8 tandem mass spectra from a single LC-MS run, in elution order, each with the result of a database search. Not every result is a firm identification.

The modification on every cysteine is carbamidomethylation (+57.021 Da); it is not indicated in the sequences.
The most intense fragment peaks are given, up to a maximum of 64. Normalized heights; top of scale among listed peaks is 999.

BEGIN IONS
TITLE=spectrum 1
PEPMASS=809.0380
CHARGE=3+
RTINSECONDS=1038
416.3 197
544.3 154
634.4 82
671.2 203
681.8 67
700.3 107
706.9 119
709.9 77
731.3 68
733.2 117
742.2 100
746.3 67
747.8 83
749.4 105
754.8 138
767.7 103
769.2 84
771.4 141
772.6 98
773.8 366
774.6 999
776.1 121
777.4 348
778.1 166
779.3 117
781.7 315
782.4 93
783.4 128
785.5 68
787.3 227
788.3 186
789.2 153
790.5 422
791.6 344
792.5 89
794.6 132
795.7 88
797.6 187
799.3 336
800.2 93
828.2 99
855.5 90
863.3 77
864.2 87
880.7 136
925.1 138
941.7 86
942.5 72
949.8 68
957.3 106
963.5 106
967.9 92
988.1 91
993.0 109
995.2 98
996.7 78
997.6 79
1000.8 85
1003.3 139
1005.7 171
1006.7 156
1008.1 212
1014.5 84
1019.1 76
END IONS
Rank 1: GGEQEAQATAAAGEGDNGPGLQGPSR
P(correct): 90%
Also possible: none close
Formula: C96H153N33O41; Calculated mass: 2424.0902 Da; Cleavage: one end was not made by the enzyme
Fragment ions: y17^2 777.4; b18-18^2 799.3; y14^2 671.2; y4 416.3; b22^2 1005.7; y5 544.3; b8 771.4; b7 700.3; y16^2 742.2; y18^2 828.2; b21^2 941.7; b11 1014.5; b11-17 997.6; y19^2 863.3

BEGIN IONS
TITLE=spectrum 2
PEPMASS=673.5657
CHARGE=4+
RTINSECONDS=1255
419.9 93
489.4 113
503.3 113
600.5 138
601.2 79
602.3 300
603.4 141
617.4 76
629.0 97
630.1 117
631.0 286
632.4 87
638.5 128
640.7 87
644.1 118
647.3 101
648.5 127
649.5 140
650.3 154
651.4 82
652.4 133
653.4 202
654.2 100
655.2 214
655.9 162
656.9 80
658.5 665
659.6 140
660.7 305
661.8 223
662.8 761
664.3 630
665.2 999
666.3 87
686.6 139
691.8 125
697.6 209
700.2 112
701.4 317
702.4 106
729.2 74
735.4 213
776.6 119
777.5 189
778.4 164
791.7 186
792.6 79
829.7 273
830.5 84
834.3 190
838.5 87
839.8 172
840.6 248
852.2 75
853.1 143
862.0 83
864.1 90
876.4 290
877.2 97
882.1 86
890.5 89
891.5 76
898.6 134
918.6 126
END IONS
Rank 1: HSQVFSTAEDNQSAVTIHVLQGER, carrying a calcium ion in place of two protons (+37.947 Da) at an undetermined site
P(correct): 90%
Also possible: none close
Fragment ions: b18^3 664.3; y6 701.4; y5 602.3; b13^2 or b20^3 735.4; y5+i 603.4; b12^2 691.8; y14^2 776.6; y4 489.4; y6+i 702.4; y7 838.5; y23^3 852.2

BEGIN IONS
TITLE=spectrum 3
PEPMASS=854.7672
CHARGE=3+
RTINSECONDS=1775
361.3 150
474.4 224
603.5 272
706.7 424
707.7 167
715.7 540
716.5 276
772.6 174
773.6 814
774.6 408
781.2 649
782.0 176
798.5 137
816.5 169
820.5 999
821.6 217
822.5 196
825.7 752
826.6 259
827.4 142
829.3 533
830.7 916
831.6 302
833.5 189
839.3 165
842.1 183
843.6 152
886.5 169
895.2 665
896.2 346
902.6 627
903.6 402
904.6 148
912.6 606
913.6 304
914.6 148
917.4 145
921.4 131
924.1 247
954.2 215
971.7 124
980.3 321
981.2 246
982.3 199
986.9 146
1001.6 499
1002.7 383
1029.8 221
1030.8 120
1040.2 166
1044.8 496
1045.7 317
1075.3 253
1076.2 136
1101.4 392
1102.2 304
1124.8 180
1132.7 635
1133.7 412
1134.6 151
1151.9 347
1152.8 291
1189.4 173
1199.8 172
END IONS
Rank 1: ALEVADKAN[Deamidated]PDM[Oxidation]SAMVEGIELTLK
P(correct): 55%
Also possible: ALEVADKANPDM[Oxidation]SAMVEGIELTLK as its M+1 isotope (30%)
Deamidation and a 13C precursor both add about 1 Da.
Fragment ions under the best match: y7 773.6; y15^2 825.7; y10 1132.7; y8 902.6; y9 1001.6; y10+i 1133.7; y7+i 774.6; y8+i 903.6; y9+i 1002.7; y6 716.5; y5 603.5; b18^2 924.1; y4 474.4; b15-18^2 772.6; b23-18^2 1199.8; y15-18^2 816.5; b17-18^2 886.5; y19^2 1040.2; y3 361.3; b8 798.5; b19-18^2 971.7

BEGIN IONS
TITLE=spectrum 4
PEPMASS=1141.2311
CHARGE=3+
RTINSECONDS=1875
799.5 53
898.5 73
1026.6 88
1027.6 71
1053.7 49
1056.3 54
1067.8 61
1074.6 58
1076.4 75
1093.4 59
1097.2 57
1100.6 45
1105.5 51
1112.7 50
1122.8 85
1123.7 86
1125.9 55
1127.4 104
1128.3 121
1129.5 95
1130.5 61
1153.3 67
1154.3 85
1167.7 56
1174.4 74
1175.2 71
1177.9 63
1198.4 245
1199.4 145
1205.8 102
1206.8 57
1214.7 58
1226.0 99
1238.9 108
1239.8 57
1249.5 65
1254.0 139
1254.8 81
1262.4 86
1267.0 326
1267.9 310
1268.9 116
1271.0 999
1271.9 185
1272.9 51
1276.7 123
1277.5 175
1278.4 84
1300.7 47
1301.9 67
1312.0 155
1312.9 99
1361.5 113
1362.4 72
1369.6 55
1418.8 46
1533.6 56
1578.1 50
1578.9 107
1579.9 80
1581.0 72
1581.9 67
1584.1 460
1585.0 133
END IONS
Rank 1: GHYTQLVVQPLGWYN[Deamidated]EPLTVVMHGDDAPQR
P(correct): 30%
Also possible: GHYTQLVVQPLGWYNEPLTVVMHGDDAPQR as its M+1 isotope (15%); GHYTQLVVQPLGWYNEPLTVVMHGDDAPQ[Deamidated]R (10%)
Deamidation and a 13C precursor both add about 1 Da.
Fragment ions under the best match: b12-17 1276.7; b24^2 1361.5; y9 or b9 1026.6; b10 1123.7; b8 898.5; b7 799.5

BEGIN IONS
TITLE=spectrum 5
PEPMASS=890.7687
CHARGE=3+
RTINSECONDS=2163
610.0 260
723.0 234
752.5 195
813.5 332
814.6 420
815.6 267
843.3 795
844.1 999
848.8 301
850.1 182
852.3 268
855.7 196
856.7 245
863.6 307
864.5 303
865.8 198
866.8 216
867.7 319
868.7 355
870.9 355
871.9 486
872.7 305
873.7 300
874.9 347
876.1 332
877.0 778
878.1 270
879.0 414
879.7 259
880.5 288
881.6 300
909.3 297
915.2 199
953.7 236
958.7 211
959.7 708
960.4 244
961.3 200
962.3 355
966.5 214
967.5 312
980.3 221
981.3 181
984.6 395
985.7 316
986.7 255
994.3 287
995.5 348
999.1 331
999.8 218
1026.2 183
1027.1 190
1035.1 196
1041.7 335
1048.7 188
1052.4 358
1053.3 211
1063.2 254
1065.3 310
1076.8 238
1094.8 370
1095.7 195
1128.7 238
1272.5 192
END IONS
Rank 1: FLNTLYTMGPSPEPNMTILWSEK as its M+1 isotope
P(correct): 25%
Also possible: FLNTLYTMGPSPEPN[Deamidated]MTILWSEK (10%)
Deamidation and a 13C precursor both add about 1 Da.
Fragment ions under the best match: y15^2 843.3; y17^2 959.7; b8 984.6; b8+i 985.7; y16^2 909.3; y10^2 610.0; y12^2 723.0; b8-18 966.5; b6 752.5

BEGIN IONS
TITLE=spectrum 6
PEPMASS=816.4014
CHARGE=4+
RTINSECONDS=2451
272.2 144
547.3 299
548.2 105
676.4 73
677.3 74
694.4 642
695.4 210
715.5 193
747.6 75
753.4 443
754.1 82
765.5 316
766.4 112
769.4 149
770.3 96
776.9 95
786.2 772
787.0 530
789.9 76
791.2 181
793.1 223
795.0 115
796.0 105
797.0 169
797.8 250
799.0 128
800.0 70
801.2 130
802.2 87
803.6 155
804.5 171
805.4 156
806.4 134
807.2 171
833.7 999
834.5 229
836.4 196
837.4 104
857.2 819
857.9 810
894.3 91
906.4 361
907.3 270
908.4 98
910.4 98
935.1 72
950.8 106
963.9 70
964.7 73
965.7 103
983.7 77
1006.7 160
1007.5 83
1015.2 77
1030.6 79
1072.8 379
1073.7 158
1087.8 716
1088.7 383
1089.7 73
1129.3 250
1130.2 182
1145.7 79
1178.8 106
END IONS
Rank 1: RVEIDPSLLEDDKEM[Oxidation]LEDLVAAAFN[Deamidated]DAAR
P(correct): 90%
Also possible: none close
Formula: C139H224N36O52S; Calculated mass: 3261.5711 Da
Fragment ions: b22^3 833.7; b23^3 857.2; b20^3 786.2; y6 694.4; b19^3 753.4; b18^2 1072.8; b24^3 906.4; y7 765.5; y5 547.3; b19^2 1129.3; y6+i 695.4; y8 836.4; b18^3 715.5; a7 769.4; y7+i 766.4; b20^2 1178.8; b16^2 950.8; y5+i 548.2; y8+i 837.4; b8 910.4; b15^2 894.3; b17^2 1015.2; y6-18 676.4

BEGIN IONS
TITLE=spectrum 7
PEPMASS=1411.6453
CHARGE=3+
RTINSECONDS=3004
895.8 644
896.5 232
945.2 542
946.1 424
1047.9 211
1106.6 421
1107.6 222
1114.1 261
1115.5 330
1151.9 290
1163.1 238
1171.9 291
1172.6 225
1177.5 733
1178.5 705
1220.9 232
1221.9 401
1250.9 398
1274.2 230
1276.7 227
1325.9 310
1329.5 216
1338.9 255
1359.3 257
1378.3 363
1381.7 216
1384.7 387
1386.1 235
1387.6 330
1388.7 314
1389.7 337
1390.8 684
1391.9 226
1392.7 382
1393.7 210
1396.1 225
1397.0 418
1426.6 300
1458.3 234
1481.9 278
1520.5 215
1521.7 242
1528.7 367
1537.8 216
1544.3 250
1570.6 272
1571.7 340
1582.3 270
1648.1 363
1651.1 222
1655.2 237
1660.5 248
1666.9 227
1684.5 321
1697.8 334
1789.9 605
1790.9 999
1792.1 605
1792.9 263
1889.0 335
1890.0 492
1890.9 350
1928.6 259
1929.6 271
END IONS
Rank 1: EGDWSAMSGFQQTMQMLN[Deamidated]EGIVPTAMLVANDQMALGAMR as its M+2 isotope
P(correct): 45%
Also possible: EGDWSAMSGFQQTMQMLNEGIVPTAMLVAN[Deamidated]DQMALGAMR as its M+2 isotope (20%); EGDWSAMSGFQQ[Deamidated]TMQMLNEGIVPTAMLVANDQMALGAMR as its M+2 isotope (10%)
Fragment ions under the best match: y11 1177.5; y17 1789.9; y18^2 945.2; y10 1106.6; b22^2 1221.9; y13 1389.7; y18 1889.0; b20^2 1115.5; y31^2 1684.5; y29^2 1582.3; b21-18^2 1163.1; y24^2 1274.2; y12 1276.7; y10+i 1107.6

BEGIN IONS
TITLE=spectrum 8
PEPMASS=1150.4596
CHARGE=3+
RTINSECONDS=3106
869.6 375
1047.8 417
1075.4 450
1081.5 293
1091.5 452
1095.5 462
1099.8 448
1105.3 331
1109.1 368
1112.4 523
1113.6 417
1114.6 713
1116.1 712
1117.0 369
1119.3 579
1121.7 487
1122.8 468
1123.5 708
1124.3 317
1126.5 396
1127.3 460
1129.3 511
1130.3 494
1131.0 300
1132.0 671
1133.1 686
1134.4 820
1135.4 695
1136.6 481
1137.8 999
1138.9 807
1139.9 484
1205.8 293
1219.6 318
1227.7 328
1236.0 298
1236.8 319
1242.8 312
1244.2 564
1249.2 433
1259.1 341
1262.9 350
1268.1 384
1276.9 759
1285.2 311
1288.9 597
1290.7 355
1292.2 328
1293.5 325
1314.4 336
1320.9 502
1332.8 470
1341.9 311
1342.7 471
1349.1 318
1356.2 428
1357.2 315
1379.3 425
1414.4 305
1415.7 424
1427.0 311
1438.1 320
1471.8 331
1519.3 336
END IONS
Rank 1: EPPLADNLYDEDDDDEGEEEEEAAAAAIGYR with a calcium ion in place of two protons (+37.947 Da); the site is not settled
P(correct): 40%
Also possible: none close
Fragment ions: y11 1121.7; y26^2 or b27^2 1471.8

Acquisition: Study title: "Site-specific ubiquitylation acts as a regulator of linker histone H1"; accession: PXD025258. Sample details: method: intact protein mass, micrOTOF II ESI-TOF. Enzyme: trypsin. Tandem mass spectra were obtained by CID. Fragments were measured at unit resolution, so match them within 0.5 m/z.